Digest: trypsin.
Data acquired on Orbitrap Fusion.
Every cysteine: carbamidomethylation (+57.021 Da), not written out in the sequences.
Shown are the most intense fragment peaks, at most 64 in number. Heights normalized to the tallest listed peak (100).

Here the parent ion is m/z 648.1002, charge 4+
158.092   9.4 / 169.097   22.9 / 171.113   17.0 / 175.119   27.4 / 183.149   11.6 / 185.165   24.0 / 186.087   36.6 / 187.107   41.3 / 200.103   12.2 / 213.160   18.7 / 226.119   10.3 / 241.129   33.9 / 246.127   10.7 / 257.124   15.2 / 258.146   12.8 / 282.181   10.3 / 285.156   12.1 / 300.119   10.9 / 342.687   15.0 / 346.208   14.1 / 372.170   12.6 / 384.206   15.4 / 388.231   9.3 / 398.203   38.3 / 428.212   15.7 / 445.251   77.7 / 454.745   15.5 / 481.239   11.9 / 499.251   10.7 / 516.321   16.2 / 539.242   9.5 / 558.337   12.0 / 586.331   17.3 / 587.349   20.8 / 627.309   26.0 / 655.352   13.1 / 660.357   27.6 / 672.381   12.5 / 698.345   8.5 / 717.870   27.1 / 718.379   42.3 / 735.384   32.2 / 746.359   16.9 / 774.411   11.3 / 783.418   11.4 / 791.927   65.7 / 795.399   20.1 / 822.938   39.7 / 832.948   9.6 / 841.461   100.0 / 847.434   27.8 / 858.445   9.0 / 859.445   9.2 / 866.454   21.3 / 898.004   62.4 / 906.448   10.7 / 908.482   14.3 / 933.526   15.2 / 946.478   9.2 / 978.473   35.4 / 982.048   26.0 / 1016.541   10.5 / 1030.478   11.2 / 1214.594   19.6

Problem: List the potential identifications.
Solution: PSDKAQPAIVLVRPQMGENIGAAAR 90%

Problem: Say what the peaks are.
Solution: y1-NH3 = 158.092, internal PA = 169.097, internal IG = 171.113, y1 = 175.119, internal IV-CO = 185.165, internal AQ = 200.103, internal IV = 213.160, internal QP = 226.119, internal PAI = 282.181, internal NIG = 285.156, b3 = 300.119, y4 = 388.231, b8++ = 398.203, b4 = 428.212, y5 = 445.251, b9++ = 454.745, b5-H2O = 481.239, b5 = 499.251, y6 = 558.337, b6 = 627.309, y7-NH3 = 655.352, y7 = 672.381, y14++ = 735.384, y8-H2O = 783.418, y15++ = 791.927, b8 = 795.399, y16-NH3++ = 832.948, y16++ = 841.461, y9 = 858.445, y9 13C = 859.445, y17++ = 898.004, b9 = 908.482, y18++ = 933.526, y19++ = 982.048, b19++ = 1016.541, y12 = 1214.594

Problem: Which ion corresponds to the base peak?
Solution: m/z: 841.461 | Ion: y16++ | Description: the last 16 residues (VLVRPQMGENIGAAAR), charge 2+

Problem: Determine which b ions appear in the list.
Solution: b3, b4, b5, b6, b8, b9 and b19.

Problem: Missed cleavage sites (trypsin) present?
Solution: Yes: after K4 (1 in all).